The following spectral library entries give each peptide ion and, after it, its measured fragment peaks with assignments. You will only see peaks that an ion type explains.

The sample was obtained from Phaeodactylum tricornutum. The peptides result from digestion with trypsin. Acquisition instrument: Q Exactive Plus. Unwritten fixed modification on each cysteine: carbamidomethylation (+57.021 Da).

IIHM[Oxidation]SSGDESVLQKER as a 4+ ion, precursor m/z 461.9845
158.091	123	y(1)-17
175.118	990	y(1)
199.180	125	a(2)
304.161	154	y(2)
337.201	100	y(5)^2
364.233	112	b(3)
432.255	548	y(3)
485.771	137	y(8)-18^2
494.774	106	y(8)^2
540.252	186	y(14)^3
543.287	111	y(4)-17
560.312	809	y(4)
580.798	125	y(10)^2
673.401	999	y(5)
772.469	146	y(6)
859.496	180	y(7)
ID confidence: 99%